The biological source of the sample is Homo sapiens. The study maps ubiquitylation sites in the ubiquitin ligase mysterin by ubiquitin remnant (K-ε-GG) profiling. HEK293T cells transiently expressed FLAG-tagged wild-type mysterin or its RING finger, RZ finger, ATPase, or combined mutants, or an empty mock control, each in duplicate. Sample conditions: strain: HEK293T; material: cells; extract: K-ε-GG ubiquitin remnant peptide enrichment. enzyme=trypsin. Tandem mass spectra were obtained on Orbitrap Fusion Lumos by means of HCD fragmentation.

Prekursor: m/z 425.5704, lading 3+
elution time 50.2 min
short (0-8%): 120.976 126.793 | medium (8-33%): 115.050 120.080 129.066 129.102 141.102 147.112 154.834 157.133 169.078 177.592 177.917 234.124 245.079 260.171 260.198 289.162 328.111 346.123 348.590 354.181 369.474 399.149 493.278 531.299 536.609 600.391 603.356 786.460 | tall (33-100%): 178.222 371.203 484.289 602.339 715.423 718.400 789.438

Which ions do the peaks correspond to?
{"y5+": 602.339, "AK(gg)G internal": 371.203, "IAK(gg)G internal": 484.289, "y6+": 715.423, "y7+": 786.460, "y3+": 289.162, "b2+": 129.066, "y4+": 531.299, "immonium F": 120.080}

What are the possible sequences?
AGVNFAIAK(gg)GGR (0.99)

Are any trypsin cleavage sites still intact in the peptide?
It has none.

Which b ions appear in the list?
b2.